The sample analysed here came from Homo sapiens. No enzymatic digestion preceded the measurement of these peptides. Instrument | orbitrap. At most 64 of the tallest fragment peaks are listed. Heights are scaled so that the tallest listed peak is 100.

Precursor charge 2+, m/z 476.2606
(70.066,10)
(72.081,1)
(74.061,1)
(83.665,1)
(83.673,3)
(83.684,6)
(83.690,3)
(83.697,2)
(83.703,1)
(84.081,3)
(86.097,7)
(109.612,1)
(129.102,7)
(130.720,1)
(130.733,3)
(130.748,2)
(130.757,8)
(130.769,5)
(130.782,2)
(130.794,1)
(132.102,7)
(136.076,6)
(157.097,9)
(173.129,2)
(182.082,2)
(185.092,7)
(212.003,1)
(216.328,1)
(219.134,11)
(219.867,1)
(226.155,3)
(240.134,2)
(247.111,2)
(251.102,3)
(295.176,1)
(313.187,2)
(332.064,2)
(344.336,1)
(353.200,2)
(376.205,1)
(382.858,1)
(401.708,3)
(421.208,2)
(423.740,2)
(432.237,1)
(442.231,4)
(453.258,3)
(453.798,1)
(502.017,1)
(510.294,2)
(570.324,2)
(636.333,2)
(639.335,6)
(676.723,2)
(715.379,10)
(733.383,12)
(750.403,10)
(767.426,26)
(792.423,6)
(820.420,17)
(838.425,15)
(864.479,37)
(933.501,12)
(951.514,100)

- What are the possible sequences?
  SPKEKYSL
Confidence: almost certain
Lower-ranked matches: none found

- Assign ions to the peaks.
  70.07 = imm P, 84.08 = imm K-17, 86.10 = imm L/I, 132.10 = y1, 136.08 = imm Y, 157.10 = a2, 185.09 = b2, 219.13 = y2, 226.16 = internal PK, 251.10 = internal YS, 295.18 = b3-18, 313.19 = b3, 401.71 = b7-18^2, 421.21 = internal EKY, 423.74 = y7-18^2, 442.23 = b4, 510.29 = y4, 570.32 = b5, 639.34 = y5, 715.38 = b6-18, 733.38 = b6, 750.40 = y6-17, 767.43 = y6, 792.42 = a7, 820.42 = b7, 864.48 = y7, 951.51 = precursor

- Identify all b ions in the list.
  b2, b3, b4, b5, b6 and b7.